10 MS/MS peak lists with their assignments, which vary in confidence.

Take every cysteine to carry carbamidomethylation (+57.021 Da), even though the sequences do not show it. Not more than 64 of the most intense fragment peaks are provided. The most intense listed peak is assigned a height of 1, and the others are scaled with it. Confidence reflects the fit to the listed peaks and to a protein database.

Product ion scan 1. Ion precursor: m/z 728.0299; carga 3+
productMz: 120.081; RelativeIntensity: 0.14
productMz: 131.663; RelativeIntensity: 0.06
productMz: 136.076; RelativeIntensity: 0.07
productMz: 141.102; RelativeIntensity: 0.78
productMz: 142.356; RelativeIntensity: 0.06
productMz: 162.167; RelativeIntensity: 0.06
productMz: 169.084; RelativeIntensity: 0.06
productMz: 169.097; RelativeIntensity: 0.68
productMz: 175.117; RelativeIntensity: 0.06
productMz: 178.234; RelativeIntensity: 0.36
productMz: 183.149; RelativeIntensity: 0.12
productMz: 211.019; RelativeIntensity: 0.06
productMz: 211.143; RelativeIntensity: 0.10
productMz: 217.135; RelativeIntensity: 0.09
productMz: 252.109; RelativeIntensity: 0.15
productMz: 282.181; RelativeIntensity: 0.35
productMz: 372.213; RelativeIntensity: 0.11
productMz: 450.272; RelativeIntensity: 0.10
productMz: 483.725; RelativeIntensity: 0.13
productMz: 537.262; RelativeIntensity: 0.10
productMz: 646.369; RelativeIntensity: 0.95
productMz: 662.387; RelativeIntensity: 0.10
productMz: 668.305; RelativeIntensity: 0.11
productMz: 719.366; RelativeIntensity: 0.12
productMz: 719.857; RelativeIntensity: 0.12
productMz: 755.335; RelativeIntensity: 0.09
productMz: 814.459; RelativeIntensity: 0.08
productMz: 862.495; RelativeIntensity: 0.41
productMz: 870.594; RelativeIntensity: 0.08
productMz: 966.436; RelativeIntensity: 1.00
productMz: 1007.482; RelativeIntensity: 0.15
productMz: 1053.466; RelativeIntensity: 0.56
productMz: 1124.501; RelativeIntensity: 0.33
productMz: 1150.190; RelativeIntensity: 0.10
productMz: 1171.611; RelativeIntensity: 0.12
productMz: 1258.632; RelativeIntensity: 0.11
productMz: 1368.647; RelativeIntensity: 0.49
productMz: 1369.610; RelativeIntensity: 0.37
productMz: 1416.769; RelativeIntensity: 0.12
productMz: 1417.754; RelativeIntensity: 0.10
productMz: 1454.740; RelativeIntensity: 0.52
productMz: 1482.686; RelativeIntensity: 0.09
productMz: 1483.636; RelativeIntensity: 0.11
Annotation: 120.08 -> imm. F | 141.10 -> a2+ | 169.10 -> b2+ | 183.15 -> int(PL-CO) | 211.14 -> int(PL) | 252.11 -> int(HN) | 282.18 -> int(APL) | 450.27 -> b5+ | 483.73 -> y8++ | 537.26 -> y4+ | 646.37 -> int(PLAIHN) | 668.31 -> y5+ | 755.34 -> y6+ | 814.46 -> b8+ | 966.44 -> y8+ | 1007.48 -> y18++ | 1053.47 -> y9+ | 1124.50 -> y10+ | 1368.65 -> y12+ | 1482.69 -> y13+
Match: PAPLAIHNPFASPNSMNFEK, 0.98

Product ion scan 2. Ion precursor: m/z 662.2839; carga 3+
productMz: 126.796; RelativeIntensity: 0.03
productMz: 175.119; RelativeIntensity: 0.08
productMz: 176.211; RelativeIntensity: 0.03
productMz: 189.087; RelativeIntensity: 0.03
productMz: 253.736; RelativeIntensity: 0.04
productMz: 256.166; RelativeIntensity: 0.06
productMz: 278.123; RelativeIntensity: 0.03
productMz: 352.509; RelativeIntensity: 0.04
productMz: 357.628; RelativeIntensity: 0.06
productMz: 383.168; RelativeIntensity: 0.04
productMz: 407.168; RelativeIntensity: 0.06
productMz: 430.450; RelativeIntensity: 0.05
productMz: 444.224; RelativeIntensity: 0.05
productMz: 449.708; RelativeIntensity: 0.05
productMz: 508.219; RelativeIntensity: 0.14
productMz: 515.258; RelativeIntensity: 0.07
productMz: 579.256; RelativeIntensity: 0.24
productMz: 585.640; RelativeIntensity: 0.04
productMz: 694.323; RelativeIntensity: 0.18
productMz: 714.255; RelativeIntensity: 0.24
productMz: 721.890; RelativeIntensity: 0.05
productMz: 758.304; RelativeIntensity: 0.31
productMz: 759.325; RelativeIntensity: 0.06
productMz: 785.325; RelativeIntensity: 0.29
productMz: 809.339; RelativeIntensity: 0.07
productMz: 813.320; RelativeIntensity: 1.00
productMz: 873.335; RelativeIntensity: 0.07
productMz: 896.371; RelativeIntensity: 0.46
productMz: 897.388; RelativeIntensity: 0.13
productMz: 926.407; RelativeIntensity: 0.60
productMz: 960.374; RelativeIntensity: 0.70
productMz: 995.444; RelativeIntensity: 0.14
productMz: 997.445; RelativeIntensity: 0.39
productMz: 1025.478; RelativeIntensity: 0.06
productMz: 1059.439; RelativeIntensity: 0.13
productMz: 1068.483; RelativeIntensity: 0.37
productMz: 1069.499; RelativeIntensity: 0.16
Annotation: 175.12 -> y1+ | 189.09 -> a2+ | 357.63 -> b6++ | 407.17 -> b7++ | 714.26 -> b6+ | 758.30 -> y6+ | 785.33 -> a7+ | 813.32 -> b7+ | 873.34 -> y7+ | 926.41 -> b8+ | 960.37 -> y8+ | 1025.48 -> b9+ | 1059.44 -> y9+
Match: TDMDHNVIVSDYAAM(diox)DR, 0.40

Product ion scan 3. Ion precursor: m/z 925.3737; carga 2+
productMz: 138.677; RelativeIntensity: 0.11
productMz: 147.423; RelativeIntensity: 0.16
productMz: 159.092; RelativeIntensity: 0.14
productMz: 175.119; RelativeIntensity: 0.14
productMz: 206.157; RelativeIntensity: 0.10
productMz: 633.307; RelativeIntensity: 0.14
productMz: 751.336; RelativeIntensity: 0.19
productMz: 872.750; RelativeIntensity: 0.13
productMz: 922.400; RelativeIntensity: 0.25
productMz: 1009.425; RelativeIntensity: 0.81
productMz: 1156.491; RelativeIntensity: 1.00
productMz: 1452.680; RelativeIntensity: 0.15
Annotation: 159.09 -> imm. W | 175.12 -> y1+ | 751.34 -> y8+ | 922.40 -> y10+ | 1009.43 -> y11+ | 1156.49 -> y12+
Match: WNM(ox)NMFSGNSGSSGSNR isolated at M+1, 0.55 / WNMNM(ox)FSGNSGSSGSNR isolated at M+1, 0.20 / W(ox)NMNMFSGNSGSSGSNR isolated at M+1, 0.15
These differ only in where the modification sits.

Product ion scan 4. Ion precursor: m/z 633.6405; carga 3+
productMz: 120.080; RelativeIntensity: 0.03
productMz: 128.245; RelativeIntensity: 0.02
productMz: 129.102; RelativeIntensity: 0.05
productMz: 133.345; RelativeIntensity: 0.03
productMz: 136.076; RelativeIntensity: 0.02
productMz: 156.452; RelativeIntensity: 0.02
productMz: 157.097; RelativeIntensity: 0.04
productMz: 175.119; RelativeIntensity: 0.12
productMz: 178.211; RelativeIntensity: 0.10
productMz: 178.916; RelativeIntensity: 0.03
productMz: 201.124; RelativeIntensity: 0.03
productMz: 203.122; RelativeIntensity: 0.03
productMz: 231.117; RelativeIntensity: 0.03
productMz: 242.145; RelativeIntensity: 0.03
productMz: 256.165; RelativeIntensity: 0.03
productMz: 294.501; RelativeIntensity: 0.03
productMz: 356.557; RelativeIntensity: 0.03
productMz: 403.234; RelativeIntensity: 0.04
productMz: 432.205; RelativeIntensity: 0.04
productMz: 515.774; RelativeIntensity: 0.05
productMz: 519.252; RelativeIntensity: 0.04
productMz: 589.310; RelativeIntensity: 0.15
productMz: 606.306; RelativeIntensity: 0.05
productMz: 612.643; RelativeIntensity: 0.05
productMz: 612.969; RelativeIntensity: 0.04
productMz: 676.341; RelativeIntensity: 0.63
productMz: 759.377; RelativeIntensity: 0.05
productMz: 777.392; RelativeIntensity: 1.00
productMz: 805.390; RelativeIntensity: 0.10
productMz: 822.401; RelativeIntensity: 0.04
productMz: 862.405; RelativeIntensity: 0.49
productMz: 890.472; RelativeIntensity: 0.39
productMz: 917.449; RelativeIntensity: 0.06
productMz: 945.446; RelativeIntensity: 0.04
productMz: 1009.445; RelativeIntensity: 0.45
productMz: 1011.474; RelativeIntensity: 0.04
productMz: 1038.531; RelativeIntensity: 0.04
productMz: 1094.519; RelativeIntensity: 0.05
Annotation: 136.08 -> imm. Y | 175.12 -> y1+ | 403.23 -> y3+ | 519.25 -> y8++ | 589.31 -> y4+ | 676.34 -> b6+ | 759.38 -> y6-H2O+ | 777.39 -> y6+ | 805.39 -> b7+ | 862.41 -> b8+ | 890.47 -> y7+ | 945.45 -> b9-CH4SO+ | 1009.45 -> b9+ | 1094.52 -> y9+
Match: RYP(ox)ATAEGM(ox)ITSWVER, 0.65

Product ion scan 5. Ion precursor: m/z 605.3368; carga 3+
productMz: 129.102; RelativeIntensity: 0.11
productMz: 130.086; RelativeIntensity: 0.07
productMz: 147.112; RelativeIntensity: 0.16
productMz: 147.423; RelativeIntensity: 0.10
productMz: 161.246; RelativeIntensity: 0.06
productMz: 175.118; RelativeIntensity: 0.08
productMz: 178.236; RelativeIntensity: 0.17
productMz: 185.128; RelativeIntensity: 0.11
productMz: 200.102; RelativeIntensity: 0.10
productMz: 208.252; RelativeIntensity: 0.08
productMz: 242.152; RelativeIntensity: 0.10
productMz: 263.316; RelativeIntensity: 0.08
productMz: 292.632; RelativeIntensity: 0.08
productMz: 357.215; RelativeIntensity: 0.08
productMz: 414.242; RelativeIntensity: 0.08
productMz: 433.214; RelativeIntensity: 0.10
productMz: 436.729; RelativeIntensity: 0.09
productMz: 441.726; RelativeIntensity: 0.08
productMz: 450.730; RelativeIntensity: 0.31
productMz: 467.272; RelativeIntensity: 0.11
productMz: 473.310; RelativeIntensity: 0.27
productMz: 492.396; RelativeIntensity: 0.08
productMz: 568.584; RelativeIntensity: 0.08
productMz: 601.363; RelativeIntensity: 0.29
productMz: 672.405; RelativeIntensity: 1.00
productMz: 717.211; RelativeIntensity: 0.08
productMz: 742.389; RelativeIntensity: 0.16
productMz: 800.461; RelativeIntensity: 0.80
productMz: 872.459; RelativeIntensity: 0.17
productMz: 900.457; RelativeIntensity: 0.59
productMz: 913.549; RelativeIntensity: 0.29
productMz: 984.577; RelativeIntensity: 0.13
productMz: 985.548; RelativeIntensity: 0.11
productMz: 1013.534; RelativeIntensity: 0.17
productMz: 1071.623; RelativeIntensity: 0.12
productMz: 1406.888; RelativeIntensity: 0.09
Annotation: 129.10 -> y1-H2O+ | 130.09 -> y1-NH3+ | 147.11 -> y1+ | 185.13 -> int(AL) | 200.10 -> int(QA) | 242.15 -> int(LQ) | 357.22 -> y3-NH3+ | 441.73 -> b8-H2O++ | 450.73 -> b8++ | 467.27 -> b4-H2O+ | 473.31 -> y4+ | 601.36 -> y5+ | 672.41 -> y6+ | 742.39 -> b6+ | 800.46 -> y7+ | 872.46 -> a8+ | 900.46 -> b8+ | 913.55 -> y8+ | 984.58 -> y9+ | 985.55 -> a9+ | 1013.53 -> b9+ | 1071.62 -> y10+
Match: RKAEQESALQAQVQVK isolated at M+1, 0.99

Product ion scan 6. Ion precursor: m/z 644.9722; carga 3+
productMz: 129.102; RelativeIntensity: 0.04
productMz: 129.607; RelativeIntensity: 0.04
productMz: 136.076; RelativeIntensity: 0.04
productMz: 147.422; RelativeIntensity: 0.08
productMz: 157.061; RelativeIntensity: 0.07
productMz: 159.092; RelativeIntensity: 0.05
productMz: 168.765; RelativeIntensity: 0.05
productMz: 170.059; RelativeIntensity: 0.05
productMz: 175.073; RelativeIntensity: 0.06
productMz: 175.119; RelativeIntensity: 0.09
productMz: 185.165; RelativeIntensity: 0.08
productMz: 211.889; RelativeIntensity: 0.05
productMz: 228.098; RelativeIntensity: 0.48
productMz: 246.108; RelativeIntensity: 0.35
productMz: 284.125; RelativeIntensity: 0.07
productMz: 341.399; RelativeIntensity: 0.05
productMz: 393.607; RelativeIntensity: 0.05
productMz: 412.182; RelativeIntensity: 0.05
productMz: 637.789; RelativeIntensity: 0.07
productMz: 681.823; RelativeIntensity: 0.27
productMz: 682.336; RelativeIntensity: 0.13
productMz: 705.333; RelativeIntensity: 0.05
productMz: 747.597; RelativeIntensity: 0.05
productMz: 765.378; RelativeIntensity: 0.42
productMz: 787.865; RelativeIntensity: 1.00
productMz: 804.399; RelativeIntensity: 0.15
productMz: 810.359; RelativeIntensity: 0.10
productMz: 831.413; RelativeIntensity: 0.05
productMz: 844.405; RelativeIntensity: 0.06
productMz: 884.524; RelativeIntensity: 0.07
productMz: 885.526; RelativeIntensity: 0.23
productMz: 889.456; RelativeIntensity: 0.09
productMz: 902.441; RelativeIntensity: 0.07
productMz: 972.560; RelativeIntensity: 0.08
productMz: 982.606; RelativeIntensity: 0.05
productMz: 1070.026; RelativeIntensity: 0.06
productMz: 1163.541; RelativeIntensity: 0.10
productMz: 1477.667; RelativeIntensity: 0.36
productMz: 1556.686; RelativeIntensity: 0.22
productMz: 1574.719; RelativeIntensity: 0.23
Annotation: 157.06 -> b2-H2O+ | 175.07 -> b2+ | 175.12 -> y1+ | 228.10 -> b3-H2O+ | 246.11 -> b3+ | 284.13 -> int(PN(deam)A) | 412.18 -> int(PN(deam)AQ) | 637.79 -> y10-NH3++ | 681.82 -> y11++ | 765.38 -> y6+ | 787.87 -> y13++ | 844.41 -> y14++ | 902.44 -> y7+ | 1163.54 -> y9+ | 1477.67 -> y12+ | 1574.72 -> y13+
Match: SSALPN(deam)AQFNHPMFSQR, 0.98

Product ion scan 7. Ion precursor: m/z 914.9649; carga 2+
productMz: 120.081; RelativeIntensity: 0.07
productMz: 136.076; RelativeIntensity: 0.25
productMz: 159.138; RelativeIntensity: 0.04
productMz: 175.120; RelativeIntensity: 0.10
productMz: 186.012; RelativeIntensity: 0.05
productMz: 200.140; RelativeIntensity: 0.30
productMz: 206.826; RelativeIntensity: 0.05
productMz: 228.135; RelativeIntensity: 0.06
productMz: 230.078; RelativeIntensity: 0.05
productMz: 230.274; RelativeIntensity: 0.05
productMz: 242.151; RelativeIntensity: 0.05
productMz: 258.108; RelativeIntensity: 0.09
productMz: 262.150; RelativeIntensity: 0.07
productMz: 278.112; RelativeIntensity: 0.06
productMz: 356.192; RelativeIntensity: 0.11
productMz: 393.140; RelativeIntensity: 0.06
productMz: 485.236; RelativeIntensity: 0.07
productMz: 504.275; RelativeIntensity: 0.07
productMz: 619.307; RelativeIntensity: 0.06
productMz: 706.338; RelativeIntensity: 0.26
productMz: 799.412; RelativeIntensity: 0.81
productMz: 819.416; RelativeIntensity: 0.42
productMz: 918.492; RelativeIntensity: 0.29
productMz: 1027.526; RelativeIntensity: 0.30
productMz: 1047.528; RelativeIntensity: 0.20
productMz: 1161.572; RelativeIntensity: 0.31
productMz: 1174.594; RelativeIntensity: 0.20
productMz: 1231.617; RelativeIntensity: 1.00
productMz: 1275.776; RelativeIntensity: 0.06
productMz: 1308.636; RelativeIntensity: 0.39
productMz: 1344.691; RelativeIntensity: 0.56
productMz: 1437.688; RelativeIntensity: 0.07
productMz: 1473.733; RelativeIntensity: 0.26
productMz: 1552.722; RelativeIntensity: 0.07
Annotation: 120.08 -> imm. F | 136.08 -> imm. Y | 175.12 -> y1+ | 200.14 -> a2+ | 228.14 -> b2+ | 242.15 -> int(LQ) | 258.11 -> int(QE) | 356.19 -> b3+ | 485.24 -> b4+ | 799.41 -> y6+ | 1027.53 -> y8+ | 1174.59 -> y9+ | 1231.62 -> y10+ | 1344.69 -> y11+ | 1473.73 -> y12+
Match: NLQELGFIN(deam)YYGLQR, 0.98

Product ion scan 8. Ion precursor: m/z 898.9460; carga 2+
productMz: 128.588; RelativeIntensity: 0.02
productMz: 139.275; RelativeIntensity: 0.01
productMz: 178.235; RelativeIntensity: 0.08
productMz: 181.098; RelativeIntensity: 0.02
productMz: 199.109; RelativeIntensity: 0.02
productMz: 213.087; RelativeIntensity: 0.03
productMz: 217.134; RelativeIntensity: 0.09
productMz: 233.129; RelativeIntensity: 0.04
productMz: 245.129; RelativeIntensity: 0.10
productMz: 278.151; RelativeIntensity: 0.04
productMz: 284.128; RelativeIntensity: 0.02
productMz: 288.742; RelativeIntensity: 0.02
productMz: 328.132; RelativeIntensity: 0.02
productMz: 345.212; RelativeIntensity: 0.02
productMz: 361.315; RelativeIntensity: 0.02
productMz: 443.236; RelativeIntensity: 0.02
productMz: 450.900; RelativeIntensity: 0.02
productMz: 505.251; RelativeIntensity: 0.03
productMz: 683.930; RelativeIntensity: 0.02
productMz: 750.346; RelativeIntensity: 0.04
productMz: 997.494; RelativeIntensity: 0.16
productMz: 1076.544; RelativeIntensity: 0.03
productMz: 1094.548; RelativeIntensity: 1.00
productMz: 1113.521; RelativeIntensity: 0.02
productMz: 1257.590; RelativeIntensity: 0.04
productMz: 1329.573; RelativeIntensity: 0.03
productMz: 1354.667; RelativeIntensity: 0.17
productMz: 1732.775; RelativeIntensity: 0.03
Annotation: 181.10 -> b2-H2O+ | 199.11 -> b2+ | 217.13 -> int(PF-CO) | 245.13 -> int(PF) | 278.15 -> b3-H2O+ | 345.21 -> y3+ | 443.24 -> b4+ | 997.49 -> y9+ | 1076.54 -> y10-H2O+ | 1094.55 -> y10+ | 1257.59 -> y11+ | 1354.67 -> y12+
Match: PTPFPYPPPQSNEPTK, 0.90

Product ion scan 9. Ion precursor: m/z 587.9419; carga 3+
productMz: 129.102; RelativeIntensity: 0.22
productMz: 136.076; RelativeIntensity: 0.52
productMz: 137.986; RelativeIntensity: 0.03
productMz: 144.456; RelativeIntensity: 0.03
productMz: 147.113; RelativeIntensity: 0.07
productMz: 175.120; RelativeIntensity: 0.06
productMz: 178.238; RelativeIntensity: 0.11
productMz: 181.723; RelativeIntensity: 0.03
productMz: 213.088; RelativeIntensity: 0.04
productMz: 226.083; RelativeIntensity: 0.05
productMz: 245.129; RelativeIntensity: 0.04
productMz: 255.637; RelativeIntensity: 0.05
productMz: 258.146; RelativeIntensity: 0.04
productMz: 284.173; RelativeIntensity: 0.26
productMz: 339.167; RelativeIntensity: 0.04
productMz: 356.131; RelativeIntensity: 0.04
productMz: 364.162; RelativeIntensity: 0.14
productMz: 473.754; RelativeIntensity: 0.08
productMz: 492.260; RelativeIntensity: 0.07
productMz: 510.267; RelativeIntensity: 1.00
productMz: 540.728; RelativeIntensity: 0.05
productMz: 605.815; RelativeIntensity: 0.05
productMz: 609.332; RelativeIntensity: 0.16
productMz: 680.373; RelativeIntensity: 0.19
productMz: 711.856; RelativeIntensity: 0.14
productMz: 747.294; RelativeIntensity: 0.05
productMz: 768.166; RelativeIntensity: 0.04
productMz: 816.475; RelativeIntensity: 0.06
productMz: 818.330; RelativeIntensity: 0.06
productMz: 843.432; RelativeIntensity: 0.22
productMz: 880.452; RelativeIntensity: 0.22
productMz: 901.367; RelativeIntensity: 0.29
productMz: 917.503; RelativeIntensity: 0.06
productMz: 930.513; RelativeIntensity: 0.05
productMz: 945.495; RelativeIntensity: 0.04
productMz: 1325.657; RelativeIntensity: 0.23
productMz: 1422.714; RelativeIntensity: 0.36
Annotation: 129.10 -> y1-H2O+ | 136.08 -> imm. Y | 147.11 -> y1+ | 255.64 -> y4++ | 258.15 -> a3+ | 284.17 -> y2+ | 364.16 -> int(PEH) | 492.26 -> y4-H2O+ | 510.27 -> y4+ | 609.33 -> y5+ | 680.37 -> y6+ | 747.29 -> b7+ | 818.33 -> b8+ | 843.43 -> y7+ | 901.37 -> b9-H2O+
Match: LN(deam)GMNSEATYAVPEHK, 0.85 / LNGMN(deam)SEATYAVPEHK, 0.05

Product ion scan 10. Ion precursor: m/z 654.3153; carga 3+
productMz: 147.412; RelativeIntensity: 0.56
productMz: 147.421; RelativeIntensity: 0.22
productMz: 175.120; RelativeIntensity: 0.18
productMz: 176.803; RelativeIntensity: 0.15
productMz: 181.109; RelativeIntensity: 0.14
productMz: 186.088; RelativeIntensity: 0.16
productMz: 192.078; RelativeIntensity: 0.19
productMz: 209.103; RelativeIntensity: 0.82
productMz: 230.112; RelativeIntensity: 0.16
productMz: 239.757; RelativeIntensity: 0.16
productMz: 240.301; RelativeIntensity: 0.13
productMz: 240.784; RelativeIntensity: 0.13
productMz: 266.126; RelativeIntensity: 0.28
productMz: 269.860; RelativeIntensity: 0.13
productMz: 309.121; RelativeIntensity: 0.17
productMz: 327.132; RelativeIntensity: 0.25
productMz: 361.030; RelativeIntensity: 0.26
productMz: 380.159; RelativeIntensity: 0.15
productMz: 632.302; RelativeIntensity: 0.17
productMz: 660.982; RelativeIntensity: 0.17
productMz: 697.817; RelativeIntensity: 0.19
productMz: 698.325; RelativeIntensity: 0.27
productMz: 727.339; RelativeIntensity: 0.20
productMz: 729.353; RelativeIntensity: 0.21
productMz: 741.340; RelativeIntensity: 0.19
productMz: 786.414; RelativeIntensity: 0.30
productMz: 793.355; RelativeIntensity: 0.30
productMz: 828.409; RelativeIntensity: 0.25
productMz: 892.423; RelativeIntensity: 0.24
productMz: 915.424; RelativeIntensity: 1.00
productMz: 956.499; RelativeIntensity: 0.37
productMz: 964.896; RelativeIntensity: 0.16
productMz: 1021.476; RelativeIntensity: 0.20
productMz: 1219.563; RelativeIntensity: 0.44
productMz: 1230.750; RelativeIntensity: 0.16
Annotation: 175.12 -> y1+ | 181.11 -> a2+ | 209.10 -> b2+ | 266.13 -> b3+ | 697.82 -> y14++ | 698.33 -> y14++ iso1 | 727.34 -> y7+ | 741.34 -> y15++ | 915.42 -> y9+
Match: AHGLVSPGSTHSTSSGFSSR isolated at M+2, 0.90

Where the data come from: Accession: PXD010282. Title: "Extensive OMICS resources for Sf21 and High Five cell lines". Species in the dataset: Spodoptera frugiperda and Trichoplusia ni. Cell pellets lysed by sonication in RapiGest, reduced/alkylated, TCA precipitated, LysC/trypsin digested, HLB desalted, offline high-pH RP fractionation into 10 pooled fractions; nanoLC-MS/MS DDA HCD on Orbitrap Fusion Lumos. Proteins were cut into peptides with trypsin. Charge deconvolution was applied to those fragments whose charge was readable.